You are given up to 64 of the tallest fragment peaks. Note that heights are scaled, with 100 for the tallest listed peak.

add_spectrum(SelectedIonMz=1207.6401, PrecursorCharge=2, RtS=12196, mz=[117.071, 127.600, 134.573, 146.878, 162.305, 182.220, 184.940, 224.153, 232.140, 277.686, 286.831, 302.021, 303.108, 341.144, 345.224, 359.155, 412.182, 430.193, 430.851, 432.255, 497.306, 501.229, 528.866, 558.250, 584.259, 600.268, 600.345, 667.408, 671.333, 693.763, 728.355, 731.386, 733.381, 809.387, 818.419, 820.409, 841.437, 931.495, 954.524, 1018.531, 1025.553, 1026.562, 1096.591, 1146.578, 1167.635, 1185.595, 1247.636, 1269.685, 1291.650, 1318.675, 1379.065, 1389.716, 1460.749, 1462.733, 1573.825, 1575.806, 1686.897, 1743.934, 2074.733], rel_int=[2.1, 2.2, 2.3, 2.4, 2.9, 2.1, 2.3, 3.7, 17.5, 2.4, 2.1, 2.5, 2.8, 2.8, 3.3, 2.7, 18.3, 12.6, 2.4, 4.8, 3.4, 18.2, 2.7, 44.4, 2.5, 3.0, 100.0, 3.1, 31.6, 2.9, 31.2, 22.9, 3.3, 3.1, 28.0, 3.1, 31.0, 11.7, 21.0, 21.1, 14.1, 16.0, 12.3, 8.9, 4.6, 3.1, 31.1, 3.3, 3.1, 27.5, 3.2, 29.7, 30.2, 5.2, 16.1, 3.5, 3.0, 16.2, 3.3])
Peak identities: 232.140 y(2) | 345.224 y(3) | 432.255 y(4) | 600.345 y(6) | 731.386 y(7) | 818.419 y(8) | 931.495 y(9) | 1018.531 y(10) | 1146.578 y(11) | 1247.636 y(12) | 1318.675 y(13) | 1389.716 y(14) | 1460.749 y(15) | 1573.825 y(16) | 1743.934 y(18) | 359.155 b(3) | 430.193 b(4) | 501.229 b(5) | 558.250 b(6) | 671.333 b(7) | 728.355 b(8) | 841.437 b(9) | 954.524 b(10) | 1025.553 b(11) | 1096.591 b(12) | 1167.635 b(13) | 341.144 b(3)-H2O | 412.182 b(4)-H2O | 1026.562 b(11)+i
Leading candidate: [Carbamyl]-DLSAAGIGLLAAATQSLSMPASLGR, confident
Mods: carbamylation on the N-terminus; Source protein: Matrin-3 (MATR3, P43243); Species: Homo sapiens

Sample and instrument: The sample is from Homo sapiens. Recorded for this sample: material: cells; strain: 143B.TK- and its rho0 derivative (mixed); method: SILAC labelling, Q Exactive; silac mix: rho0 cells versus parental 143B.TK- cells; fraction: pH 6. The proteins underwent trypsin digestion. MS/MS fragmentation: HCD.